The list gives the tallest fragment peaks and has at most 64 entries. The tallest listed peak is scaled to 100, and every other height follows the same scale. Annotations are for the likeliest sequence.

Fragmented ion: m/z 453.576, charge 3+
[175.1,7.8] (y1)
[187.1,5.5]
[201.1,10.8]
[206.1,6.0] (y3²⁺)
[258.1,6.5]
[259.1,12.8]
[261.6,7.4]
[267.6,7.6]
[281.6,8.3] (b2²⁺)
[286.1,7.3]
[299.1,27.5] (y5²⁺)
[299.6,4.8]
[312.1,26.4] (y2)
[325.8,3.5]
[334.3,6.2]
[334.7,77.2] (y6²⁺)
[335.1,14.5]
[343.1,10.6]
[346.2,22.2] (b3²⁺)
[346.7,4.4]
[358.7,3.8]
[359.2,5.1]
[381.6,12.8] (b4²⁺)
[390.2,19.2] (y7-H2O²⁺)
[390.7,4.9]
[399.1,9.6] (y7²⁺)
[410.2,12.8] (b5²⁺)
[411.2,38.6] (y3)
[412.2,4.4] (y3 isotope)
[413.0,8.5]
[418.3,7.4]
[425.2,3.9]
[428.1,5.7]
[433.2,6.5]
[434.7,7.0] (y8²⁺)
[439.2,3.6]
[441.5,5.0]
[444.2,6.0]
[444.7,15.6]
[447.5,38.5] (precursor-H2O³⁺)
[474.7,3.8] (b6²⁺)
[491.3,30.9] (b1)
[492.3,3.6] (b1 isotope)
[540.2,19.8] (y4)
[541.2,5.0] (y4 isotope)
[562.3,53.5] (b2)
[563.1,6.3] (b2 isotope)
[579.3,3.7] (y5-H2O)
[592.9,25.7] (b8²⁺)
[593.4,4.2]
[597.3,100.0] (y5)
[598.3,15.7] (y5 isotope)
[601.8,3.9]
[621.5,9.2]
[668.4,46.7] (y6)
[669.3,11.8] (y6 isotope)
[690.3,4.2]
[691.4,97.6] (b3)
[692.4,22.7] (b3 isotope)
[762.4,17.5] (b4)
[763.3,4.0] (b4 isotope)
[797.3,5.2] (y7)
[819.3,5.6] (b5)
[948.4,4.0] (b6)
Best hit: (tmtpro)-WAEAGEVHR
Confidence in the match: 0.99
Elemental formula: C54[13C]7H92N16[15N]2O17
Calculated mass: 1357.7063 Da
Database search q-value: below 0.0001
From protein: non-specific serine/threonine protein kinase (KY5_7659, A0A291QMD1)
Position in protein: 387-395
Taxon: Streptomyces formicae
Residues whose order the peaks leave open: none

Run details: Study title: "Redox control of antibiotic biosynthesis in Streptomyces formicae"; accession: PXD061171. The sample analysed here came from Streptomyces formicae. The sample: material: whole-cell biomass; medium: SFM agar; time: 5 days growth. The peptides come from proteins digested with trypsin. Fragment spectra were generated by CID and measured on Orbitrap Eclipse. Fragments were measured at unit resolution, so match them within 0.5 m/z.